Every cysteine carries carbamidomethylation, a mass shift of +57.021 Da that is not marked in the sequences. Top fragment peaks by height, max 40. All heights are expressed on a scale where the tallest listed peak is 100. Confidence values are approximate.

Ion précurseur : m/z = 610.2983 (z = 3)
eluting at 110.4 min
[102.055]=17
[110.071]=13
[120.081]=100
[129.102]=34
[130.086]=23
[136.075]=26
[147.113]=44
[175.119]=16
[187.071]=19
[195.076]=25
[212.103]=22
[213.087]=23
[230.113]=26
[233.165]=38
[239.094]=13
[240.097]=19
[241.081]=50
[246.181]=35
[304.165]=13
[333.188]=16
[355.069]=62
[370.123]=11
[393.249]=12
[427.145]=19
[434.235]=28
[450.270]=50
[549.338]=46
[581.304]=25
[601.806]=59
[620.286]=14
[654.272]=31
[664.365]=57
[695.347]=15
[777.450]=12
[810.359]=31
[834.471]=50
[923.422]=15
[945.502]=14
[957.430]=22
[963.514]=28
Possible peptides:
  FLDTSLTQNNNFTTGR: 0.90
PTMs: none
Molecular formula: C78H121N23O28
Monoisotopic mass: 1827.8751 Da
Error: -1.1 ppm
Order not fixed by the main ion series: F1-N10, T14-G15
Ion assignments:
[102.055]=17 (?)
[110.071]=13 (?)
[120.081]=100 (immonium F)
[129.102]=34 (?)
[130.086]=23 (?)
[136.075]=26 (?)
[147.113]=44 (?)
[175.119]=16 (y1)
[187.071]=19 (?)
[195.076]=25 (?)
[212.103]=22 (?)
[213.087]=23 (?)
[230.113]=26 (?)
[233.165]=38 (a2)
[239.094]=13 (?)
[240.097]=19 (?)
[241.081]=50 (?)
[246.181]=35 (?)
[304.165]=13 (?)
[333.188]=16 (y3)
[355.069]=62 (?)
[370.123]=11 (?)
[393.249]=12 (?)
[427.145]=19 (?)
[434.235]=28 (y4)
[450.270]=50 (?)
[549.338]=46 (?)
[581.304]=25 (y5)
[601.806]=59 (?)
[620.286]=14 (?)
[654.272]=31 (?)
[664.365]=57 (?)
[695.347]=15 (y6)
[777.450]=12 (?)
[810.359]=31 (?)
[834.471]=50 (?)
[923.422]=15 (?)
[945.502]=14 (?)
[957.430]=22 (?)
[963.514]=28 (?)

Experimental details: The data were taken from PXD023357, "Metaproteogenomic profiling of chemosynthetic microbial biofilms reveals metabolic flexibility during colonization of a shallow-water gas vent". Metaproteogenomic study of filamentous chemosynthetic microbial biofilms at a shallow-water CO2/H2S gas vent, comparing a young biofilm (grown 4 days on glass slides) with an established filament community on rocks. One sample of each stage was analysed by label-free metaproteomics, with metagenomes used for protein identification. Sample details: organism: microbial mat metagenome (Epsilon- and Gammaproteobacteria); material: filamentous microbial biofilm; setting: shallow-water marine gas vent, about 3 m depth; extract: total protein, Laemmli buffer and urea, in-gel trypsin digest; method: label-free nanoLC-MS/MS, C18, Q Exactive HF, data-dependent acquisition. Enzyme: trypsin.